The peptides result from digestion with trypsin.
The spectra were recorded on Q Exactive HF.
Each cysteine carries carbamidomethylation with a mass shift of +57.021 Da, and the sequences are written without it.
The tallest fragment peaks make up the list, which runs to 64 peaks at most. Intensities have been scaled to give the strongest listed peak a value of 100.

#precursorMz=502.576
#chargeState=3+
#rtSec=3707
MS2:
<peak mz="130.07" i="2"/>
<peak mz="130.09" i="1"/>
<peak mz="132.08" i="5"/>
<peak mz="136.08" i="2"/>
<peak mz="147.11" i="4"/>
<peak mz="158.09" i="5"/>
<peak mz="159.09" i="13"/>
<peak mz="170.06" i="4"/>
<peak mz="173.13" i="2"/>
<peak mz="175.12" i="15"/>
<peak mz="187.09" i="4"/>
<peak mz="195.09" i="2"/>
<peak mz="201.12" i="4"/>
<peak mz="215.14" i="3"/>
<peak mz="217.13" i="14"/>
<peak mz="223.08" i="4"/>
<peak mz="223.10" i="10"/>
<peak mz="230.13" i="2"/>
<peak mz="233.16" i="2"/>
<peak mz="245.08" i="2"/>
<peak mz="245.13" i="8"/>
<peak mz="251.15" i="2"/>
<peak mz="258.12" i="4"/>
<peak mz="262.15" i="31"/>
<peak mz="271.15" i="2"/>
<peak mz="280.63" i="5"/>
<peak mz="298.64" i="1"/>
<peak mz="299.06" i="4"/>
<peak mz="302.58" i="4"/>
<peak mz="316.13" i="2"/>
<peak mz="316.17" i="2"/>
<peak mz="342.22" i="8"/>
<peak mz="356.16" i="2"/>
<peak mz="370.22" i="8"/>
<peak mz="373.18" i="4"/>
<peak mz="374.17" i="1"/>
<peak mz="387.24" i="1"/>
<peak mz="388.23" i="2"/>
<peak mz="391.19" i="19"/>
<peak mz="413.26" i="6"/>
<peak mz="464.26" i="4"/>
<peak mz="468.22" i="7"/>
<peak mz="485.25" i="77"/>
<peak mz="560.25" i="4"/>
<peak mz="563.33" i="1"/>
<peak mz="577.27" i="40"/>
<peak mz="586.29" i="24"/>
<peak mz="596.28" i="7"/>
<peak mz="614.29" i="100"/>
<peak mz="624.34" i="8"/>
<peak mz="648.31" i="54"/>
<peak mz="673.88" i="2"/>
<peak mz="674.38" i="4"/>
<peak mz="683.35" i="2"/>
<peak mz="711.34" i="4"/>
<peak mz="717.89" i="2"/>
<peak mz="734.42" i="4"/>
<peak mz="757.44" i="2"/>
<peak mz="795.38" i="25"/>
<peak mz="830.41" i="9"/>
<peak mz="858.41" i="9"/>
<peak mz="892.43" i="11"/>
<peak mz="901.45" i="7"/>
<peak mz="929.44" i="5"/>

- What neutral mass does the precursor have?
  Applying (m/z − 1.00728) × 3 yields 1504.706 Da.

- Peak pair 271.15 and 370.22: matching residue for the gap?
  The step is 99.07; valine (V) has residue mass 99.07 and matches it.

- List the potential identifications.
  RGGVDEPFAWESR
Posterior probability: 99%

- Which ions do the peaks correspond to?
  158.09 y1-NH3+ | 159.09 imm(W) | 175.12 y1+ | 230.13 internal AW-CO | 245.08 internal DE | 245.13 y2-NH3+ | 258.12 internal AW | 262.15 y2+ | 271.15 b3+ | 280.63 y4-NH3++ | 298.64 b6-H2O++ | 316.13 internal WE | 316.17 internal PFA | 342.22 a4+ | 370.22 b4+ | 373.18 y3-H2O+ | 374.17 y3-NH3+ | 391.19 y3+ | 468.22 b5-NH3+ | 485.25 b5+ | 560.25 y4-NH3+ | 577.27 y4+ | 586.29 a6+ | 596.28 b6-H2O+ | 614.29 b6+ | 648.31 y5+ | 683.35 a7+ | 711.34 b7+ | 795.38 y6+ | 830.41 a8+ | 858.41 b8+ | 892.43 y7+ | 901.45 a9+ | 929.44 b9+

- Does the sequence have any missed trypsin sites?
  Yes; the enzyme missed 1, after R1.

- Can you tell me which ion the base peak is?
  The signal at m/z 614.29 corresponds to b6+, namely the first 6 residues (RGGVDE), charge 1+.

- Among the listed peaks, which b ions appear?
  b3, b4, b5, b6, b7, b8 and b9.

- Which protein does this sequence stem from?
  Ribonuclease (KK1_015148, A0A151SY48), residues 56 to 68.